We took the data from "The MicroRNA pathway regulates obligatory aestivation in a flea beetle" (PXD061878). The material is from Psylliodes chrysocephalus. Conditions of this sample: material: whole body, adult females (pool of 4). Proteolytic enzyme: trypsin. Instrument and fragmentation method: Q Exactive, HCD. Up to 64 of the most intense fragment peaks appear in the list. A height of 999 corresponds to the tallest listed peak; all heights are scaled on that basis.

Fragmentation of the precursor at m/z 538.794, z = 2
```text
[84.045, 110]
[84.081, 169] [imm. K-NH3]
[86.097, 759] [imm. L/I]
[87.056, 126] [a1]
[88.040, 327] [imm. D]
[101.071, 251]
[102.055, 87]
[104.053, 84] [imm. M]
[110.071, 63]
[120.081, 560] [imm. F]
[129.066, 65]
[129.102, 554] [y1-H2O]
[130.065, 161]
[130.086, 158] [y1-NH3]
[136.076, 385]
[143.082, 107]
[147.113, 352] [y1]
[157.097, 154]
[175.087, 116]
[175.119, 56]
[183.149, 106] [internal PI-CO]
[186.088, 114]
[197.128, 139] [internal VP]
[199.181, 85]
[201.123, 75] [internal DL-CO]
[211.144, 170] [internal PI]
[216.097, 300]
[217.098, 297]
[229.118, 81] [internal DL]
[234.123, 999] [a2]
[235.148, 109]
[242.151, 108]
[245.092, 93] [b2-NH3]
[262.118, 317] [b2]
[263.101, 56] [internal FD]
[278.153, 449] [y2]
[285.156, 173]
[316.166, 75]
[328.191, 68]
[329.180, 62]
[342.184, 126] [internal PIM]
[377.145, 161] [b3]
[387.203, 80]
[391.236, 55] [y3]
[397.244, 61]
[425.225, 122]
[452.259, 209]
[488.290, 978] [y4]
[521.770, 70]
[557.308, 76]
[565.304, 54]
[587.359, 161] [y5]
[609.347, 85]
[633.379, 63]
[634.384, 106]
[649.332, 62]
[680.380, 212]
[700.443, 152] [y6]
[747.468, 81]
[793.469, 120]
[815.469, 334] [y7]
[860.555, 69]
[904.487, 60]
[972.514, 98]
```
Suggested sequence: NFDLVPIMK
Est. probability: 99%
Next best: -
Chemical formula: C50H81N11O13S
Theoretical neutral mass: 1075.5736 Da
Share of listed intensity explained: 62%
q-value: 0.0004
Source protein: CRAL-TRIO domain-containing protein (PSYICH_LOCUS12282, A0A9P0GFM9)
Residues: 130-138
Organism: Psylliodes chrysocephalus
Stretches of unproven order: N1-F2